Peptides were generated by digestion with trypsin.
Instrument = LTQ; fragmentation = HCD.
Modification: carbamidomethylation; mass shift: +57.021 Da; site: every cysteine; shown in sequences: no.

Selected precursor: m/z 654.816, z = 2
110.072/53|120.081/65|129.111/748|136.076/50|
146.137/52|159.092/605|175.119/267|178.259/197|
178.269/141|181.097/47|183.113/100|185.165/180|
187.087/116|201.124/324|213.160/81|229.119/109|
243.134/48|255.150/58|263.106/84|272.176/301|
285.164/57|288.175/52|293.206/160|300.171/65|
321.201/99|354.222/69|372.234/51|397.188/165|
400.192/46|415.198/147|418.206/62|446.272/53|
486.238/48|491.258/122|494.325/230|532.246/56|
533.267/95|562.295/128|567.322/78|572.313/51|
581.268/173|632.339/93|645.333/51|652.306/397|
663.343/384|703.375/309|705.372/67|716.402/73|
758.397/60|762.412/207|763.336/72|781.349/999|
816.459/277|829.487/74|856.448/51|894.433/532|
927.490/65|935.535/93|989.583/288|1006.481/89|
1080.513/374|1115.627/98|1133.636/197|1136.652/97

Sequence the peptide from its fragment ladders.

In neutral form, the 2+ precursor at m/z 654.816 has a mass of 1307.617 Da.

Start at 19.018 (water plus a proton) and follow the y series from the C-terminus:
y1 175.119: +156.101 = R
y3 418.206: +243.087 = a gap, perhaps D + Q, or E + N, or G + W
y4 581.268: +163.062 = Y
y5 652.306: +71.038 = A
y6 781.349: +129.043 = E
y7 894.433: +113.084 = L/I
y8 1080.513: +186.080 = W
The gap from the last y ion to the whole peptide (MH+) is 228.11, which corresponds to a gap, perhaps D + L/I, or E + V, or M + P

b series read N-terminus first; origin at a proton (1.007):
b2 229.119: +228.112 = a gap, perhaps D + L/I, or E + V, or M + P
b3 415.198: +186.079 = W

Together the steps give <gap 228.112>WLEAY<gap 243.087>R, with each open stretch written as its mass. I and L are not distinguished.

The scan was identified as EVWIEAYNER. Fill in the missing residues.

The gap of 228.112 is EV, calculated 228.111.
The gap of 243.087 is NE, calculated 243.086.
The whole peptide comes to 1307.615 Da, against 1307.617 measured.

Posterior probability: 99%
Assignments: y(6) at 781.349, imm. W at 159.092, y(7) at 894.433, y(5) at 652.306, y(8) at 1080.513, a(2) at 201.124, int(WI-CO) at 272.176, y(1) at 175.119, y(4) at 581.268, b(3)-H2O at 397.188, b(3) at 415.198, b(2) at 229.119, y(6)-H2O at 763.336, int(WI) at 300.171, y(3) at 418.206, y(8)-NH3(2+) at 532.246, imm. Y at 136.076, int(IE) at 243.134, y(3)-H2O at 400.192